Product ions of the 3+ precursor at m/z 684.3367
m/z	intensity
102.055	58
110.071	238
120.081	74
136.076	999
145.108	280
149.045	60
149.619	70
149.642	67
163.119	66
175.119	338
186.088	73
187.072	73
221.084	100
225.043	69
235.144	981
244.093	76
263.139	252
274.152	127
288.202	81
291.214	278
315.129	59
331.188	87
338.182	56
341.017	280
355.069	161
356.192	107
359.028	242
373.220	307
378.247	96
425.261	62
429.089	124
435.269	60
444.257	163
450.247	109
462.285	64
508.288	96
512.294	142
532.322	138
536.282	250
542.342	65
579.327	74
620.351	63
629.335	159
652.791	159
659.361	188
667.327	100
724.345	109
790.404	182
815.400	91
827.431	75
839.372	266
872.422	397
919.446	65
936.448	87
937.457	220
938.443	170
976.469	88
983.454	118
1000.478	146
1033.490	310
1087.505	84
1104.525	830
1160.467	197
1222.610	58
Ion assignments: 175.119 [y1+ +R]; 444.257 [y4+ +APT]; 629.335 [y6+ +GQ]; 815.400 [y8+ +GE]; 872.422 [y9+ +G]; 1000.478 [y10+ +Q]; 274.152 [b1+ +[iTRAQ4plex]-E]; 373.220 [b2+ +V]; 536.282 [b3+ +Y]; 667.327 [b4+ +M]; 724.345 [b5+ +G]; 839.372 [b6+ +N[Deamidated]]; 938.443 [b7+ +V]; 356.192 [y3-NH3+]; 983.454 [y10-NH3+]; 508.288 [a3+]; 244.093 [internal GGE]; 315.129 [internal EGQ]; 102.055 [immonium E]; 136.076 [immonium Y]; 145.108 [tag ion]
Proposed peptide: [iTRAQ4plex]-EVYMGN[Deamidated]VIQGGEGQAPTR (0.98)
Molecular formula: C84[13C]3H139N24[15N]O30S; Error: -1.4 ppm; Share of listed intensity explained: 39%; Taxon: Mus musculus; Precursor neutral mass: 2049.988 Da

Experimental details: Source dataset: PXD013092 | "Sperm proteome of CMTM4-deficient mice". The sample was prepared from Mus musculus. Experimental condition: material: sperm; itraq mix: Cmtm4 knockout and wild type. Cleaved with trypsin. The instrument used was Q Exactive.